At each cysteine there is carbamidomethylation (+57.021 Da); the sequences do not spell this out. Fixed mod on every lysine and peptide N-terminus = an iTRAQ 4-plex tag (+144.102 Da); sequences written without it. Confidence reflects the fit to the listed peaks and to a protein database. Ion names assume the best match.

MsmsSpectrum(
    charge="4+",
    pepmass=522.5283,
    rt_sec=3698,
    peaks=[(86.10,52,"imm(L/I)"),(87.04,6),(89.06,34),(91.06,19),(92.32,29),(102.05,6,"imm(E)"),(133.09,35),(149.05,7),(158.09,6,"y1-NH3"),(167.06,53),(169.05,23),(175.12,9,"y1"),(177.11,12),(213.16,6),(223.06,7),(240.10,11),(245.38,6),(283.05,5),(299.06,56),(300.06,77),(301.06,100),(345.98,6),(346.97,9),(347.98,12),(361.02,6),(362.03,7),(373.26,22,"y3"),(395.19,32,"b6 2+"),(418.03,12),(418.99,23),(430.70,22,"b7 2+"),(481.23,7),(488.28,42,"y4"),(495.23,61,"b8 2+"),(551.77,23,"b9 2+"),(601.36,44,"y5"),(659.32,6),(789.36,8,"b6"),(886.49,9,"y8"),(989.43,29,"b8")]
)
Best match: GHYTEGAELVDAVLDVVR - very high
PTMs: only the fixed ones
Molecular formula: C89[13C]3H147N24[15N]O30
Precursor error: +1.2 ppm
Bond coverage: 9 of 17
Observed mass: 2086.084 Da
Stretches of unproven order: G1-G6, D11-V13

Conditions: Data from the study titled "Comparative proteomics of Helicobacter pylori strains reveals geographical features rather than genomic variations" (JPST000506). Sample conditions: organism: Helicobacter pylori. The protease here was trypsin.